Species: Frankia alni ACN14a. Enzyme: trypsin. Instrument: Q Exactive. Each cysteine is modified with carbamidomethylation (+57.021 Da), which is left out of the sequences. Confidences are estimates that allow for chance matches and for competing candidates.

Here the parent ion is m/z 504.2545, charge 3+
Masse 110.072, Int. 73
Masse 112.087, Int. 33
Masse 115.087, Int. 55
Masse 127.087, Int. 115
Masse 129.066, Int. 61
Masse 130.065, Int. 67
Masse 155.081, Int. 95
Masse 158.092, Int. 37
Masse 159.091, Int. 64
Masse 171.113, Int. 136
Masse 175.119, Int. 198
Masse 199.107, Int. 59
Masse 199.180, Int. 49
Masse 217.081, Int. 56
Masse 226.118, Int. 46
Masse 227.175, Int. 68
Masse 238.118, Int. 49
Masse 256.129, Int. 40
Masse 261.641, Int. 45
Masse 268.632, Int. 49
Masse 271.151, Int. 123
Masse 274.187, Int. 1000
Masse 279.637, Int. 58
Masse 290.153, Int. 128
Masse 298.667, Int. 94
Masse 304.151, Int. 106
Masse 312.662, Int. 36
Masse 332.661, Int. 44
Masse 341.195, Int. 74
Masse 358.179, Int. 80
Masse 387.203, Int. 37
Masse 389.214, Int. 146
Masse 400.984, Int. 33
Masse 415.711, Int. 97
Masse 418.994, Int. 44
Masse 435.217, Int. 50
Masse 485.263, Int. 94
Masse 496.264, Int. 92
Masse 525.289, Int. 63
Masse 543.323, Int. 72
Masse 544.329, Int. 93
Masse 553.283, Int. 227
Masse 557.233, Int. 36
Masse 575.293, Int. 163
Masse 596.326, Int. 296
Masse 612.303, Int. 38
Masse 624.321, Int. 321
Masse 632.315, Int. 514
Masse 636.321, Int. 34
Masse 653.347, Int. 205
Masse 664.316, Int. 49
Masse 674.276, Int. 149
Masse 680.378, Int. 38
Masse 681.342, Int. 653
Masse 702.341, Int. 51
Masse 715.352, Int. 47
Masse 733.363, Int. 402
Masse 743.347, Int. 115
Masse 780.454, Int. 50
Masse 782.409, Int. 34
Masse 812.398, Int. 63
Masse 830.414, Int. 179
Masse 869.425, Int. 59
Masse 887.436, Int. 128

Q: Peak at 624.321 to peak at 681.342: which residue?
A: Gap 57.021: glycine (G), residue mass 57.021.

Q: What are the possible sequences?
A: GGRPQGAGPTGWDVR (prob. 99%)

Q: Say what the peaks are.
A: y1 175.119; y2 274.187; y3 389.214; y4 575.293; y5 632.315; y6 733.363; y7 830.414; y7++ 415.711; y8 887.436; b3 271.151; b5 496.264; b6 553.283; b7 624.321; b7++ 312.662; b8 681.342; y1-NH3 158.092; y4-NH3++ 279.637; y6-H2O 715.352; y6-H2O++ 358.179; y7-H2O 812.398; y8-H2O 869.425; y8-H2O++ 435.217; b6-NH3++ 268.632; b7-NH3++ 304.151; b8-NH3 664.316; b8-NH3++ 332.661; a6 525.289; a7 596.326; a8 653.347; int(GP-CO) 127.087; int(GA) 129.066; int(GP) 155.081; int(PT-CO) 171.113; int(PT) 199.107; int(PQ) 226.118; int(GPT-H2O) 238.118; int(GPT) 256.129; int(PTGWD) 557.233; imm(R-NH3) 112.087; imm(W) 159.091

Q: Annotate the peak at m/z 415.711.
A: That's y7++ at m/z 415.711, in other words the last 7 residues (PTGWDVR), charge 2+.